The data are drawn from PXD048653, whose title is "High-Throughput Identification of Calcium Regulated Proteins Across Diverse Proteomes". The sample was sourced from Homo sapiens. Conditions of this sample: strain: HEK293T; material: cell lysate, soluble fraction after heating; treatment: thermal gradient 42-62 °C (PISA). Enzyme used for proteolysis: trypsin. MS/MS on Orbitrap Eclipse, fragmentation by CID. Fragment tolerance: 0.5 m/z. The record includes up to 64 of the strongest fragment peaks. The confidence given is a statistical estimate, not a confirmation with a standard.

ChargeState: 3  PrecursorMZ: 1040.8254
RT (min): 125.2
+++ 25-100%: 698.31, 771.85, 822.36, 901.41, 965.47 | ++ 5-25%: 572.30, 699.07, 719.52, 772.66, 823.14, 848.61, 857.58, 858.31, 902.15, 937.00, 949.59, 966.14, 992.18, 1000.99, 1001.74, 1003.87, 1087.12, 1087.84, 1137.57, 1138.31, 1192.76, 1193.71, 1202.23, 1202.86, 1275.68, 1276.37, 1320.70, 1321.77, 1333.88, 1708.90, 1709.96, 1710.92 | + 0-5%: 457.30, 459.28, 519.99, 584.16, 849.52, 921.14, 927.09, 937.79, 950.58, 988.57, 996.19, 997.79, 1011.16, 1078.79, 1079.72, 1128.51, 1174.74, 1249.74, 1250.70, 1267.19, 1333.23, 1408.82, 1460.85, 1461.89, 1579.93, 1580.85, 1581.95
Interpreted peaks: 519.99 y6++; 698.31 y9++ +PMQ; 771.85 y10++ +F; 822.36 y11++ +T; 857.58 y12++ +A; 901.41 y13++ +S; 965.47 y15++ +GA; 1000.99 y16++ +A; 457.30 b4+; 572.30 b5+ +D; 1320.70 b13+; 848.61 b7+ or y12-H2O++
Proposed peptide: [+42.0106]-ADDLDFETGDAGASATFPMQC[+57.0215]SALRK[+304.2071], 99%
PTMs: acetylation on the N-terminus, carbamidomethylation on C21 and a TMTpro tag on K26 | Elemental formula: C126[13C]7H207N33[15N]2O47S2 | Calculated mass: 3119.4501 Da | Error: +1.4 ppm | Backbone bonds with an ion: 10 of 25 | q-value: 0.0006 | Observed mass: 3119.454 Da